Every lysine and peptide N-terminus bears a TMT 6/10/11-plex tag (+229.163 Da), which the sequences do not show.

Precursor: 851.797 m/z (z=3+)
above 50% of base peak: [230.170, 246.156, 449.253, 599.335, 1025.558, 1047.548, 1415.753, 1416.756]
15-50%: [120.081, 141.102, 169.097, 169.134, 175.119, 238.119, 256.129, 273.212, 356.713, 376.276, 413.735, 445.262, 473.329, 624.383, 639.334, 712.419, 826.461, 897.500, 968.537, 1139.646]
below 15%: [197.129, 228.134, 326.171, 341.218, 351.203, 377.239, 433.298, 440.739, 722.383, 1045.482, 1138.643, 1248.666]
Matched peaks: 120.081 [imm F] | 141.102 [PA-CO internal] | 169.097 [PA internal] | 169.134 [PV-CO internal] | 175.119 [y(1)] | 197.129 [PV internal] | 228.134 [LN internal] | 230.170 [tag ion] | 238.119 [PAS-H2O internal] | 246.156 [y(2)] | 256.129 [PAS internal] | 273.212 [a(1)] | 326.171 [PVE internal] | 445.262 [b(3)] | 599.335 [b(5)] | 712.419 [b(6)] | 722.383 [y(6)] | 826.461 [b(7)] | 897.500 [b(8)] | 968.537 [b(9)] | 1025.558 [b(10)] | 1047.548 [y(9)] | 1138.643 [b(11)] | 1139.646 [b(11) isotope] | 1415.753 [y(13)] | 1416.756 [y(13) isotope]
Candidate: ASGPGLNAAGIPASLPVEFTIDAR
Confidence in the match: 99%
Elemental formula: C111[13C]4H186N29[15N]O35
Calculated mass: 2552.3801 Da
Backbone bonds with an ion: 12 of 23
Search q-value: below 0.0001
Observed mass: 2552.369 Da

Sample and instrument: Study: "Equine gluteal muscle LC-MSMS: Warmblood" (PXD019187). The sample was obtained from Equus caballus. Sample details: strain: Warmblood; material: gluteus medius muscle; mixed groups: myofibrillar myopathy and control horses in one TMT10 set; extract: RIPA buffer protein extract, tryptic peptides. Proteolysis: trypsin. Note that the instrument was Q Exactive HF.